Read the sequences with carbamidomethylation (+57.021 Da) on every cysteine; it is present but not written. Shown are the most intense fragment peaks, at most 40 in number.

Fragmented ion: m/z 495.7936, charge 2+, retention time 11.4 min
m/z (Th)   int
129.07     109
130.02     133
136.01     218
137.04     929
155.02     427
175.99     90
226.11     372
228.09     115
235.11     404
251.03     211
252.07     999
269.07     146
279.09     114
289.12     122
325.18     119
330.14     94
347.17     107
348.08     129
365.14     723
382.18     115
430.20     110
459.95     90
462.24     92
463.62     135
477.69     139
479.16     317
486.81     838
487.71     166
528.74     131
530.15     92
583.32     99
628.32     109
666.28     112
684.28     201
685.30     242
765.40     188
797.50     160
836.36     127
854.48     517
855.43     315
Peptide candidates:
1. K[Label:13C(6)15N(2)]GITEEVAK[Label:13C(6)15N(2)] (confidence 99%)
Error: -0.2 ppm
Explained intensity: 48%
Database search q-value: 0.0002
Precursor neutral mass: 989.573 Da
Peak annotations: y1-H2O 137.04; y1 155.02; b2-H2O 175.99; y2 226.11; a3 279.09; b3-H2O 289.12; y3 325.18; precursor-H2O^2+ 486.81; y5 583.32; b6 666.28; y6 684.28; b7 765.40; y7 797.50; b8 836.36; y8 854.48; y8 13C 855.43

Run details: Derived from Saccharomyces cerevisiae. Experimental condition: material: chromatin fraction. Digestion enzyme: trypsin. These are HCD spectra acquired on Orbitrap Fusion. Fragments were measured at unit resolution, so match them within 0.5 m/z.